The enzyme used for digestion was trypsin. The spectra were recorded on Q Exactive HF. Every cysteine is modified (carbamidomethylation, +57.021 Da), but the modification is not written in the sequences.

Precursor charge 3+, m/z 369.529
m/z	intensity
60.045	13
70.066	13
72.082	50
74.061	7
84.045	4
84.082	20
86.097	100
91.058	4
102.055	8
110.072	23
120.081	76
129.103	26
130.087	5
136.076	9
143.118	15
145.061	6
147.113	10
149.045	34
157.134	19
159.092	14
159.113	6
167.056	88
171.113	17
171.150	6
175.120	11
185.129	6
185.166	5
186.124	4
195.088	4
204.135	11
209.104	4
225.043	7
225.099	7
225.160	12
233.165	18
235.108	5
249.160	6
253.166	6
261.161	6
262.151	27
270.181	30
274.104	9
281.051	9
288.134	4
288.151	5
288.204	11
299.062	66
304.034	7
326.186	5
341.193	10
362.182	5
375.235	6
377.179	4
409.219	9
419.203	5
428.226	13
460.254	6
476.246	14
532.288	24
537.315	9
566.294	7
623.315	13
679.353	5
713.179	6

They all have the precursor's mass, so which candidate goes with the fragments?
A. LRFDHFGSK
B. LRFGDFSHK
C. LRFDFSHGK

C, sequence LRFDFSHGK.

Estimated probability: 0.99
Peak identities:
- immonium S, 60.045
- y1++, 74.061
- immonium K-NH3, 84.082
- immonium L/I, 86.097
- immonium H, 110.072
- immonium F, 120.081
- y1-H2O+, 129.103
- y1-NH3+, 130.087
- y1+, 147.113
- y2-H2O+, 186.124
- y2+, 204.135
- b2-NH3+, 253.166
- y5++, 288.151
- y3+, 341.193
- y7++, 419.203
- y4+, 428.226
- b4+, 532.288
- b5+, 679.353